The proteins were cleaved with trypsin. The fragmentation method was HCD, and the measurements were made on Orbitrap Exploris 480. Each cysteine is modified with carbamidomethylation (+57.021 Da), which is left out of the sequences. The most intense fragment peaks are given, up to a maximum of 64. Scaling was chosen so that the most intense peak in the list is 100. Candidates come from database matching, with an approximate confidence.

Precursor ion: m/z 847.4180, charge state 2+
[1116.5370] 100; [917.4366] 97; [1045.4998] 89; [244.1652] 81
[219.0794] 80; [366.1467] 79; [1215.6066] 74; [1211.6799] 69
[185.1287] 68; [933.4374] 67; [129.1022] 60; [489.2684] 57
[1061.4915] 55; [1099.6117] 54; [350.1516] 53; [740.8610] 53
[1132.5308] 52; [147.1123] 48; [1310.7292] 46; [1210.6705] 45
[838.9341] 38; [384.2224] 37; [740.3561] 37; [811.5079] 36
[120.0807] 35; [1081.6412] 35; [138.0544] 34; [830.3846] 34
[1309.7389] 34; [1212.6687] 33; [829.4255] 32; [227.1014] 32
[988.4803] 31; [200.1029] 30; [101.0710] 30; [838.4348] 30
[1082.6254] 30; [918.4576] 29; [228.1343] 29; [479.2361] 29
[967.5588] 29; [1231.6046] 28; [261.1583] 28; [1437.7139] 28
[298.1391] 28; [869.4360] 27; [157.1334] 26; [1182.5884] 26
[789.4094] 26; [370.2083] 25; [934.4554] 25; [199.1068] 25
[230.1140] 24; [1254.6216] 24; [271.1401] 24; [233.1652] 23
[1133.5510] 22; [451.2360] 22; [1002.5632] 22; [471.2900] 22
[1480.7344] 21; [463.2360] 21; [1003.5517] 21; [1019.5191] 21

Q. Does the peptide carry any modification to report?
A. Affirmative: oxidation on M2.

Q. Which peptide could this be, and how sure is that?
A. AM(+15.99)FIVAGAPANMDELK, 99%

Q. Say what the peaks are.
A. imm(F) at 120.0807; y1-18 at 129.1022; y1 at 147.1123; internal AGA at 200.1029; b2 at 219.0794; internal VAG at 228.1343; b3 at 366.1467; a4 at 451.2360; b4 at 479.2361; y8 at 917.4366; y9 at 988.4803; y10 at 1045.4998; y11 at 1116.5370; y12 at 1215.6066

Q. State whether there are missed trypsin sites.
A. It has none.

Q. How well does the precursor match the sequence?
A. The error is 0.0 ppm relative to the theoretical m/z of 847.4180.

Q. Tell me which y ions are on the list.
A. y1, y8, y9, y10, y11 and y12.

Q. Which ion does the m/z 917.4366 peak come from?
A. The identity of the m/z 917.4366 peak is y8: the last 8 residues (PANMDELK), charge 1+.